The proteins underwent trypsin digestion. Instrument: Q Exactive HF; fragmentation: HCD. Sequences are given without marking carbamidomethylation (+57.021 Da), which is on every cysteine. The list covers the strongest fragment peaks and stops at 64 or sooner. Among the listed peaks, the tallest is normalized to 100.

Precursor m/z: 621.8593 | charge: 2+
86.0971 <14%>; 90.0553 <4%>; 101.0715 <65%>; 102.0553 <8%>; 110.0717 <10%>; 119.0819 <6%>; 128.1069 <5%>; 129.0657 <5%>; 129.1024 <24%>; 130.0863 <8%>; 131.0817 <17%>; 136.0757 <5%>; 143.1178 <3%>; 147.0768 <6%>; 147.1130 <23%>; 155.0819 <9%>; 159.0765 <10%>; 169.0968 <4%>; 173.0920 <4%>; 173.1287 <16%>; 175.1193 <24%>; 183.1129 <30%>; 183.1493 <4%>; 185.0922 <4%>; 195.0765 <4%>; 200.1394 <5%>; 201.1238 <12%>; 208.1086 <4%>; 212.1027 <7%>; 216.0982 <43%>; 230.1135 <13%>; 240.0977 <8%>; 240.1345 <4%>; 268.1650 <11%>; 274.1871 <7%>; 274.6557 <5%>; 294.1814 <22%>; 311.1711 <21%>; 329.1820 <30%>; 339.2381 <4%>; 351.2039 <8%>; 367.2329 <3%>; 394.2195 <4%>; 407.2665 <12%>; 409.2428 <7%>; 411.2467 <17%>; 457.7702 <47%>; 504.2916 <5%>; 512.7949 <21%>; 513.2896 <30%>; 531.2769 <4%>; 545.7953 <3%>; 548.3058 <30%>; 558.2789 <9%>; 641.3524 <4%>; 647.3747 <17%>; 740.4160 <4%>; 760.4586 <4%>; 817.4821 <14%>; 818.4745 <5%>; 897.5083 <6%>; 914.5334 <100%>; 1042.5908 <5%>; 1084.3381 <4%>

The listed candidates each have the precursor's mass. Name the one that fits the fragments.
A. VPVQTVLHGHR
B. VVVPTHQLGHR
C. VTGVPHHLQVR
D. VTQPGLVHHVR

D
Matches (b and y ions) = 1 for A, 1 for B, 4 for C and 13 for D.

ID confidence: confident, 99%
Peak annotations: 86.0971: Imm-L/I; 101.0715: Imm-Q; 110.0717: Imm-H; 155.0819: internal-PG; 173.1287: a2; 175.1193: y1; 183.1129: b2-H2O; 201.1238: b2; 212.1027: internal-TQ-H2O; 230.1135: internal-TQ; 268.1650: internal-PGL; 274.1871: y2; 311.1711: b3-H2O; 329.1820: b3; 367.2329: internal-PGLV; 394.2195: y3-NH3; 409.2428: y7^2+; 411.2467: y3; 457.7702: y8^2+; 504.2916: internal-PGLVH; 513.2896: y9-NH3^2+; 531.2769: y4-NH3; 548.3058: y4; 641.3524: internal-PGLVHH; 647.3747: y5; 760.4586: y6; 817.4821: y7; 897.5083: y8-NH3; 914.5334: y8; 1042.5908: y9